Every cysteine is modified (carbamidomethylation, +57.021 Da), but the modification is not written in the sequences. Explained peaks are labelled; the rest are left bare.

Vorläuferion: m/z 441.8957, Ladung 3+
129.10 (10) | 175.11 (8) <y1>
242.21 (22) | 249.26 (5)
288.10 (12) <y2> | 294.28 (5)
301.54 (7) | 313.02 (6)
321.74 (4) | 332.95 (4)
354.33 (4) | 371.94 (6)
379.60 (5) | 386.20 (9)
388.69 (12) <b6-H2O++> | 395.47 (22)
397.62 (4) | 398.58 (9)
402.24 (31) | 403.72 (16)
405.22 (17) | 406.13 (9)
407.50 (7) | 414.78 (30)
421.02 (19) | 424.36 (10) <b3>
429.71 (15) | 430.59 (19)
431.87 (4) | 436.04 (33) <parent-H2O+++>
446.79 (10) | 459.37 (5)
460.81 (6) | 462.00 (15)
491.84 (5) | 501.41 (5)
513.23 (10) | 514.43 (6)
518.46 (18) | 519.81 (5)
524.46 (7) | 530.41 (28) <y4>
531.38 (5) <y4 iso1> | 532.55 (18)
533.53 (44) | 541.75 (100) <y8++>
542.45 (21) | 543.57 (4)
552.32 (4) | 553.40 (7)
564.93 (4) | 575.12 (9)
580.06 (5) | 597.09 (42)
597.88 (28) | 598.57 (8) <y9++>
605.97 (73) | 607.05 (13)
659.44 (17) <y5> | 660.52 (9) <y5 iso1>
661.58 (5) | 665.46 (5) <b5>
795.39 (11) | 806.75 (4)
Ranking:
1. KNT[Phospho]LQEEILR: 99%
PTMs: phosphorylation on T3; Chemical formula: C53H95N16O21P; Calculated mass: 1322.6595 Da; Precursor mass error: +4.3 ppm; Explained intensity: 27%; Precursor neutral mass: 1322.665 Da; Residues whose order the peaks leave open: L4-Q5, E7-I8

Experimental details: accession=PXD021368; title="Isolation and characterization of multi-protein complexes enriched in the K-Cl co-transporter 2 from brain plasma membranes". Sampled organism(s): Mus musculus. Conditions of this sample: material: forebrain plasma membrane. Acquisition instrument: LTQ Orbitrap Velos. Fragment masses are of low resolution, good to about 0.5 m/z.